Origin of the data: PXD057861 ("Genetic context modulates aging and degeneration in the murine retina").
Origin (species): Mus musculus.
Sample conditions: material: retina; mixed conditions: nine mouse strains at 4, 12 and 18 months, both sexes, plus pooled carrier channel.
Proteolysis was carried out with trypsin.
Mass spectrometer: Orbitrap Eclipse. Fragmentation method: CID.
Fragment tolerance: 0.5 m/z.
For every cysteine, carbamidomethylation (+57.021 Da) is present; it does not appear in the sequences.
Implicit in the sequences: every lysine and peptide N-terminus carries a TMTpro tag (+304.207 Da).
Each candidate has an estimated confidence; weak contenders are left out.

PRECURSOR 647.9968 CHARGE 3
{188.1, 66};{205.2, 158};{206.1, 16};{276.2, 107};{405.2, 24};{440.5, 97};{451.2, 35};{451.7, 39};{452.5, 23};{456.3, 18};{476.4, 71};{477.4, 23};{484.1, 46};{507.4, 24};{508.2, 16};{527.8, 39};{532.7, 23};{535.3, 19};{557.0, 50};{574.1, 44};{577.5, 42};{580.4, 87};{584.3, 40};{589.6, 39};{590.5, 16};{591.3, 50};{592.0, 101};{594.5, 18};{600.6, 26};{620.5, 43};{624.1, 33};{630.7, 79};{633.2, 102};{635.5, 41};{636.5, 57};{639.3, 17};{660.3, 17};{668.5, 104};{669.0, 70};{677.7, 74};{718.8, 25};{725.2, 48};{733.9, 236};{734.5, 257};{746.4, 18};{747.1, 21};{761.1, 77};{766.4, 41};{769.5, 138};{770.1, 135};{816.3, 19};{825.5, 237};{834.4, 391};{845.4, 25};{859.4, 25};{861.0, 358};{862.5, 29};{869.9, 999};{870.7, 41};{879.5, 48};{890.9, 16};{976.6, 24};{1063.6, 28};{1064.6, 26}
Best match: AVCMLSNTTAIAEAW
Posterior probability: 99%
Formula: C78[13C]7H137N19[15N]2O26S2
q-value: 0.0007
Neutral mass: 1940.969 Da
Peak identities: 205.2 (y(1)); 276.2 (y(2)); 405.2 (y(3)); 440.5 (b(5)++); 476.4 (y(4)); 477.4 (y(4) M+1); 633.2 (b(9)-H2O++); 635.5 (b(3)); 668.5 (b(10)-H2O++); 733.9 (b(11)++); 766.4 (b(4)); 769.5 (b(12)++); 834.4 (b(13)++); 862.5 (y(8)); 869.9 (b(14)++); 879.5 (b(5)); 976.6 (y(9)); 1063.6 (y(10))